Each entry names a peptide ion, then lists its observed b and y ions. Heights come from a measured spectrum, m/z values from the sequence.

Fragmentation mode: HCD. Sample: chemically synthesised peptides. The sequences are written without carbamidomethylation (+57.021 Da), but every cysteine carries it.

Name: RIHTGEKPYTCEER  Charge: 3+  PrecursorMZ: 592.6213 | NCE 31
- 175.1190 (10.0) [y1]
- 254.6532 (2.0) [b4 2+]
- 270.1924 (3.0) [b2]
- 283.1639 (4.0) [b5 2+]
- 304.1616 (19.0) [y2]
- 347.6449 (1.0) [y5 2+]
- 347.6852 (12.0) [b6 2+]
- 407.2514 (13.0) [b3]
- 411.7327 (49.0) [b7 2+]
- 433.2041 (2.0) [y3]
- 460.2591 (16.0) [b8 2+]
- 477.7029 (69.0) [y7 2+]
- 508.2990 (5.0) [b4]
- 565.3205 (9.0) [b5]
- 592.3146 (21.0) [b10 2+]
- 634.7824 (1.0) [y10 2+]
- 672.3299 (1.0) [b11 2+]
- 685.3063 (4.0) [y11 2+]
- 694.3631 (36.0) [b6]
- 736.8512 (9.0) [b12 2+]
- 801.3725 (4.0) [b13 2+]
- 810.3777 (3.0) [y13 2+]
- 822.4581 (61.0) [b7]
- 857.3458 (32.0) [y6]
- 954.3986 (100.0) [y7]
- 1082.4935 (2.0) [y8]

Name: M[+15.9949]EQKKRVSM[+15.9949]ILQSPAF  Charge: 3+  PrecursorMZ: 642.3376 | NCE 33
- 166.0863 (100.0) [y1]
- 237.1234 (15.0) [y2]
- 277.0853 (6.0) [b2]
- 334.1761 (66.0) [y3]
- 405.1439 (8.0) [b3]
- 421.2082 (18.0) [y4]
- 502.2713 (6.0) [b8 2+]
- 575.7890 (18.0) [b9 2+]
- 632.3311 (47.0) [b10 2+]
- 632.8395 (24.0) [y11 2+]
- 661.3338 (1.0) [b5]
- 662.3508 (2.0) [y6]
- 688.8730 (60.0) [b11 2+]
- 752.9023 (47.0) [b12 2+]
- 775.4349 (1.0) [y7]
- 796.4184 (69.0) [b13 2+]
- 817.4349 (3.0) [b6]
- 844.9448 (3.0) [b14 2+]
- 880.4633 (17.0) [b15 2+]
- 916.5033 (1.0) [b7]
- 1376.7389 (2.0) [b11]

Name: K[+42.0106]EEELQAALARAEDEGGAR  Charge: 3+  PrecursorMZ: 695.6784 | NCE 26
- 300.1554 (19.0) [b2]
- 360.1990 (2.0) [y4]
- 429.1980 (7.0) [b3]
- 480.7283 (1.0) [y9 2+]
- 489.2416 (7.0) [y5]
- 516.2469 (4.0) [y10 2+]
- 558.2406 (5.0) [b4]
- 572.7889 (5.0) [y11 2+]
- 604.2686 (1.0) [y6]
- 608.3074 (7.0) [y12 2+]
- 643.8260 (16.0) [y13 2+]
- 671.3246 (3.0) [b5]
- 707.8553 (27.0) [y14 2+]
- 764.3973 (25.0) [y15 2+]
- 798.8969 (2.0) [b14 2+]
- 799.3832 (2.0) [b6]
- 828.9186 (25.0) [y16 2+]
- 870.4203 (1.0) [b7]
- 893.4399 (100.0) [y17 2+]
- 941.4575 (1.0) [b8]
- 957.9612 (29.0) [y18 2+]

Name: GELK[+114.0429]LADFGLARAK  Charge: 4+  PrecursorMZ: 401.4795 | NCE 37
- 147.1128 (6.0) [y1]
- 187.0713 (31.0) [b2]
- 218.1499 (5.0) [y2]
- 279.6897 (6.0) [y5 2+]
- 300.1554 (14.0) [b3]
- 308.2005 (10.0) [y6 2+]
- 374.2510 (8.0) [y3]
- 381.7347 (15.0) [y7 2+]
- 439.2481 (5.0) [y8 2+]
- 445.2881 (55.0) [y4]
- 474.7667 (5.0) [y9 2+]
- 531.3087 (2.0) [y10 2+]
- 542.2933 (8.0) [b4]
- 558.3722 (27.0) [y5]
- 615.3937 (100.0) [y6]
- 655.3774 (3.0) [b5]
- 762.4621 (24.0) [y7]
- 877.4890 (11.0) [y8]
- 948.5261 (9.0) [y9]

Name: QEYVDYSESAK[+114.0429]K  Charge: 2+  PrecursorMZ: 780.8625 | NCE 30
- 147.1128 (8.0) [y1]
- 258.1085 (35.0) [b2]
- 389.2507 (25.0) [y2]
- 421.1718 (28.0) [b3]
- 460.2878 (10.0) [y3]
- 520.2402 (3.0) [b4]
- 521.2460 (3.0) [y8 2+]
- 547.3198 (26.0) [y4]
- 570.7802 (3.0) [y9 2+]
- 635.2672 (4.0) [b5]
- 652.3119 (4.0) [y10 2+]
- 676.3624 (15.0) [y5]
- 707.8097 (1.0) [b11 2+]
- 763.3945 (57.0) [y6]
- 798.3304 (2.0) [b6]
- 926.4578 (52.0) [y7]
- 1041.4847 (100.0) [y8]
- 1140.5531 (35.0) [y9]
- 1303.6165 (42.0) [y10]
- 1432.6591 (4.0) [y11]

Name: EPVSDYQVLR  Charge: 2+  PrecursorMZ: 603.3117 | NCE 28
- 175.1190 (17.0) [y1]
- 227.1026 (3.0) [b2]
- 288.2030 (25.0) [y2]
- 326.1711 (1.0) [b3]
- 339.7003 (2.0) [y5 2+]
- 387.2714 (23.0) [y3]
- 440.7298 (4.0) [y7 2+]
- 490.2640 (7.0) [y8 2+]
- 515.3300 (27.0) [y4]
- 538.7904 (12.0) [y9 2+]
- 678.3933 (48.0) [y5]
- 793.4203 (40.0) [y6]
- 880.4523 (100.0) [y7]
- 979.5208 (21.0) [y8]

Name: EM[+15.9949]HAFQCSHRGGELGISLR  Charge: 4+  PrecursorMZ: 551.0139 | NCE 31
- 175.1190 (19.0) [y1]
- 188.1212 (3.0) [y3 2+]
- 244.6632 (7.0) [y4 2+]
- 277.0853 (5.0) [b2]
- 288.2030 (9.0) [y2]
- 329.7159 (2.0) [y6 2+]
- 375.2350 (100.0) [y3]
- 380.6578 (2.0) [b6 2+]
- 414.1442 (4.0) [b3]
- 481.2491 (3.0) [y13 3+]
- 485.1813 (5.0) [b4]
- 488.3191 (25.0) [y4]
- 515.2103 (4.0) [b13 3+]
- 529.3093 (6.0) [y10 2+]
- 545.3406 (79.0) [y5]
- 572.9581 (5.0) [y15 3+]
- 596.6371 (9.0) [y16 3+]
- 597.8387 (22.0) [y11 2+]
- 632.2497 (5.0) [b5]
- 641.3547 (32.0) [y12 2+]
- 642.3235 (33.0) [y17 3+]
- 650.7691 (2.0) [b10 2+]
- 658.4246 (8.0) [y6]
- 691.3353 (2.0) [y18 3+]
- 707.7906 (2.0) [b12 2+]
- 721.3701 (34.0) [y13 2+]
- 760.3083 (2.0) [b6]
- 772.3119 (11.0) [b13 2+]
- 785.3994 (6.0) [y14 2+]
- 828.8539 (2.0) [b14 2+]
- 857.3647 (10.0) [b15 2+]
- 858.9335 (7.0) [y15 2+]
- 894.4521 (5.0) [y16 2+]

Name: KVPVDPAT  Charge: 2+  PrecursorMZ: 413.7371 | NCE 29
- 120.0655 (64.0) [y1]
- 191.1026 (4.0) [y2]
- 228.1707 (28.0) [b2]
- 288.1554 (21.3) [y3]
- 318.6894 (34.7) [b6 2+]
- 403.1823 (8.0) [y4]
- 424.2918 (8.0) [b4]
- 539.3188 (100.0) [b5]
- 599.3035 (17.3) [y6]
- 636.3715 (10.7) [b6]
- 707.4086 (40.0) [b7]

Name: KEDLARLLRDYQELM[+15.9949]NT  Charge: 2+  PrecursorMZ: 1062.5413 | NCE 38
- 120.0655 (4.0) [y1]
- 234.1084 (10.0) [y2]
- 258.1448 (12.0) [b2]
- 373.1718 (15.0) [b3]
- 548.3353 (12.0) [b9 2+]
- 605.8488 (100.0) [b10 2+]
- 687.3804 (25.0) [b11 2+]
- 713.3940 (26.0) [b6]
- 751.4097 (22.0) [b12 2+]
- 784.3985 (9.0) [y12 2+]
- 815.9310 (85.0) [b13 2+]
- 872.4730 (17.0) [b14 2+]
- 876.4591 (12.0) [y14 2+]
- 939.5622 (14.0) [b8]
- 1210.6902 (12.0) [b10]